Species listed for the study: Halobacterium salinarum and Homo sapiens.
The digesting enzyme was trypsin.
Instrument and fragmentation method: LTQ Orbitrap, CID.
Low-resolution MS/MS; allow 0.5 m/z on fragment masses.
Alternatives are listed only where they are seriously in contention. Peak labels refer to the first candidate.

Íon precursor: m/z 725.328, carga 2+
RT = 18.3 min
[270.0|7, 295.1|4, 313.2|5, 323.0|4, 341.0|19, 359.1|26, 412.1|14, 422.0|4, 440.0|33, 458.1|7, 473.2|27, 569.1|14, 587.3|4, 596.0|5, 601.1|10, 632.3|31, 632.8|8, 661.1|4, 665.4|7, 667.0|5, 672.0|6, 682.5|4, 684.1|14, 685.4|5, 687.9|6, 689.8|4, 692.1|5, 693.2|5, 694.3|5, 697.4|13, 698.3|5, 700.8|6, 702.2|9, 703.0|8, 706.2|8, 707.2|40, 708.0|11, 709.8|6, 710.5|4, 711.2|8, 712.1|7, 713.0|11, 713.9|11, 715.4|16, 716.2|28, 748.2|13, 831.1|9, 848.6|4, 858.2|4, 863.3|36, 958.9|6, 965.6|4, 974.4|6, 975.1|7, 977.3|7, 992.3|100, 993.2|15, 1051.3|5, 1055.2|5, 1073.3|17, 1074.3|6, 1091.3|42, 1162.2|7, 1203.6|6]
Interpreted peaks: {"y4": 473.2, "y5": 601.1, "y6": 748.2, "y7": 863.3, "y8": 992.3, "y11 2+": 632.3, "b5": 458.1, "b7": 702.2, "b9": 977.3, "y8-H2O": 974.4, "b3-H2O": 270.0, "b4-H2O": 341.0, "b5-H2O": 440.0, "b6-H2O": 569.1, "b10-H2O": 1073.3, "y3 or b4": 359.1, "y9 or b10": 1091.3, "p-H2O 2+": 716.2, "y8 iso1": 993.2}
Sequence: EGTAVEDFQNPDK
Est. probability: 99%
Backbone bonds with an ion: 6 of 12
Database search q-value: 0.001
From protein: UDP-glucose 6-dehydrogenase (ugd, Q9HSW5)
Position in protein: 159-171
Taxon: Halobacterium salinarum